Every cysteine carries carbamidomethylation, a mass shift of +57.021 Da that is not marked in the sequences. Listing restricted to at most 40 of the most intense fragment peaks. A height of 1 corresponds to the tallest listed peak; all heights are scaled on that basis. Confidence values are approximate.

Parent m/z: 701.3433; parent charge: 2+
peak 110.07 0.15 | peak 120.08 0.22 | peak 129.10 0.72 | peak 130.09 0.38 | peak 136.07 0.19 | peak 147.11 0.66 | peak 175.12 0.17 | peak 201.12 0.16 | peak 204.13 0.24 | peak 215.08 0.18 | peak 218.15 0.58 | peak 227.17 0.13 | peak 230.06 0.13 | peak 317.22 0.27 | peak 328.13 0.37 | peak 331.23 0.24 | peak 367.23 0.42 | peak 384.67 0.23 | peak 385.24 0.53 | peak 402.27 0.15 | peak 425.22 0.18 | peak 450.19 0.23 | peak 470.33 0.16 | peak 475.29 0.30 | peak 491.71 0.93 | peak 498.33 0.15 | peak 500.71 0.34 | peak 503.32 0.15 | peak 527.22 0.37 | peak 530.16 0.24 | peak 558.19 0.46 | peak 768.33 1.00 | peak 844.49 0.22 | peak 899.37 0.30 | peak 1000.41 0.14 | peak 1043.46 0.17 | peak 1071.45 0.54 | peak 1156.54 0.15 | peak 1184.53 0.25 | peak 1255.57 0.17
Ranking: {"M(ox)QD(-h2o)NAPLMTALAK": 0.85}
Calculated mass: 1400.6792 Da
Precursor mass error: -5.1 ppm
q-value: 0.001
Source protein: Signal recognition particle receptor subunit alpha (SRPRA, P08240)
Protein positions: 525-537
Protein's organism: Homo sapiens
Annotated peaks: 768.33 = b7, 129.10 = y1-H2O, 147.11 = y1, 218.15 = y2, 1071.45 = b10, 385.24 = y4-NH3, 558.19 = b5, 130.09 = y1-NH3, 899.37 = b8, 1184.53 = b11, 331.23 = y3, 844.49 = y8, 1043.46 = a10, 1255.57 = b12, 201.12 = y2-NH3, 1156.54 = a11, 402.27 = y4, 503.32 = y5, 1000.41 = b9

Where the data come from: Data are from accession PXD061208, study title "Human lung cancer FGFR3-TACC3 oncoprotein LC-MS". The material is from Homo sapiens. Sample details: strain: A549; material: cell lysate immunoprecipitate; extract: anti-FLAG immunoprecipitation. Proteolysis: trypsin. Instrument = Orbitrap Exploris 480; fragmentation = HCD.